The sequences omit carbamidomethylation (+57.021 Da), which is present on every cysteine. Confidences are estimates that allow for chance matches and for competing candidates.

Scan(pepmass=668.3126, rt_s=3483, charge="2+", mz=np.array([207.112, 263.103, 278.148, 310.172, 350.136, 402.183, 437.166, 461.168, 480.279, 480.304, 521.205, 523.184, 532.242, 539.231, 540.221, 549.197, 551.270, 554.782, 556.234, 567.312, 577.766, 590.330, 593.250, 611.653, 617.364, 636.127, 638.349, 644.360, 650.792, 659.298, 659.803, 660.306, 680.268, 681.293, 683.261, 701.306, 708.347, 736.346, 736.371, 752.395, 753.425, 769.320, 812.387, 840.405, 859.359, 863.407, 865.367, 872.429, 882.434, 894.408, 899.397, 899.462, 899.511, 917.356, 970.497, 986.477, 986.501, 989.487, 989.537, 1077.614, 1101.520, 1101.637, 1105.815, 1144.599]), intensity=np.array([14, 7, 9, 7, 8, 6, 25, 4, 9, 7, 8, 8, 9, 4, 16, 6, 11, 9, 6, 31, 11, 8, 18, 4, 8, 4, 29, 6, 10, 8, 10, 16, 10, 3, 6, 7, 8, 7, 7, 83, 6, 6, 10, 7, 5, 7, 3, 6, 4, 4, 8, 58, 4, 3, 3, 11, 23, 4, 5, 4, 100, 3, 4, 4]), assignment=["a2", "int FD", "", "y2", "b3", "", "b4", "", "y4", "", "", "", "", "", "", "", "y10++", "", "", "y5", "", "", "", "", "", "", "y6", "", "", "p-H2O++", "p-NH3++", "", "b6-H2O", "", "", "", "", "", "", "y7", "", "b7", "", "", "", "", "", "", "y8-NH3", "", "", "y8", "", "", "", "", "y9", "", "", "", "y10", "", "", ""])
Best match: SFDSFNASLGYK
Posterior probability: 99%
Mods: none; Chemical formula: C61H86N14O20; Order taken from the database: S1-F2, L9-G10, Y11-K12

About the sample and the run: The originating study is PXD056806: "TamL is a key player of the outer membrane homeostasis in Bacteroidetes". The sample was taken from Flavobacterium johnsoniae. Recorded for this sample: medium: CYE medium. The protease here was trypsin. The measurements were made on timsTOF Pro.